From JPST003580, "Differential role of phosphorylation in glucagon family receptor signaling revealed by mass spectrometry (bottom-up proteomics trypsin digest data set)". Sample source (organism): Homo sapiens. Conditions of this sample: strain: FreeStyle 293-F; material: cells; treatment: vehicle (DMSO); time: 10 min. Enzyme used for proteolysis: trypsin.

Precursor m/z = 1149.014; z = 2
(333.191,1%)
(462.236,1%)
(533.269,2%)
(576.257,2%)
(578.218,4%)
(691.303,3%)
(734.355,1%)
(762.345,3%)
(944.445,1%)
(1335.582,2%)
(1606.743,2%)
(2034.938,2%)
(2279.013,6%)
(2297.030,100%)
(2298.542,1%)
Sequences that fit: {"DFWELASLDC(+57.02)YNHLAEWK": "90%"}
Mods: carbamidomethylation on C10; Formula: C106H145N25O31S; Explained intensity: 93%; Backbone bonds with an ion: 8 of 17; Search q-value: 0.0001; Organism: Homo sapiens; Precursor neutral mass: 2296.013 Da; Order not shown by the fragments: D1-F2, W3-E4, S7-L8, D9-L14, W17-K18
Fragment matches: 2297.030 [prec+], 578.218 [b4+], 691.303 [b5+], 762.345 [b6+], 533.269 [y4+], 1335.582 [y10+], 2034.938 [y16+], 1606.743 [y13+], 333.191 [y2+], 944.445 [b8-H2O+], 734.355 [a6+], 462.236 [y3+]